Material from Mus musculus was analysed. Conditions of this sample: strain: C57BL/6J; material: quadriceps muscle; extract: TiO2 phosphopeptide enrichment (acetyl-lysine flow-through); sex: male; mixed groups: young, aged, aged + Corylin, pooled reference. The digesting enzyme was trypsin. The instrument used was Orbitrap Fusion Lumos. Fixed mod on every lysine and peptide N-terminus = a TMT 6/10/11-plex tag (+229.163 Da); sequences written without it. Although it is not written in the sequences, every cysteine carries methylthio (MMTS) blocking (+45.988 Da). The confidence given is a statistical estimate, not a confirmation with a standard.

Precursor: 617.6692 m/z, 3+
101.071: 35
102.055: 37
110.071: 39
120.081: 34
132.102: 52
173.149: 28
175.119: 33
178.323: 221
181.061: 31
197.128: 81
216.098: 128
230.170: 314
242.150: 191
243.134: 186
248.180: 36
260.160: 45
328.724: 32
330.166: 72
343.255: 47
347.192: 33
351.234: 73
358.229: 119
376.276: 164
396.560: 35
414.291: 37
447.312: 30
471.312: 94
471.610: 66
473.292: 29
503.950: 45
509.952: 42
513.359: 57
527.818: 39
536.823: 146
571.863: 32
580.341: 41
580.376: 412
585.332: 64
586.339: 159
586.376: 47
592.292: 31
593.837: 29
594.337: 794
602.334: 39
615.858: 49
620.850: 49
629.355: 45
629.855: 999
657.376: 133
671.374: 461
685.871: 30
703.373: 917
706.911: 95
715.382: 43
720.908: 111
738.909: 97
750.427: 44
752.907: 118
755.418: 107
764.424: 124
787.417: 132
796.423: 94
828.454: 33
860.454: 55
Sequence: QLDEKDAM(ox)VSQL - 99%
Mods: oxidation on M8 | Chemical formula: C73[13C]8H137N17[15N]2O27S | Calculated monoisotopic mass: 1849.9861 Da | Precursor error: -0.2 ppm | Share of listed intensity explained: 62% | Bonds covered: 11 of 11 | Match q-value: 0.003 | Protein: Myosin-4 (Myh4, Q5SX39) | Measured neutral mass: 1849.986 Da | Stretches of unproven order: none
Assigned peaks: 132.102 = y1; 260.160 = y2; 347.192 = y3; 358.229 = b1; 471.312 = b2; 586.339 = b3; 715.382 = b4; 536.823 = b5(2+); 594.337 = b6(2+); 629.855 = b7(2+); 703.373 = b8(2+); 752.907 = b9(2+); 796.423 = b10(2+); 860.454 = b11(2+); 242.150 = y2-H2O; 243.134 = y2-NH3; 330.166 = y3-NH3; 527.818 = b5-H2O(2+); 585.332 = b6-H2O(2+); 620.850 = b7-H2O(2+); 787.417 = b10-H2O(2+); 216.098 = int SQ; 473.292 = int KD; 602.334 = int DEK; 101.071 = immonium Q; 102.055 = immonium E; 230.170 = cleaved tag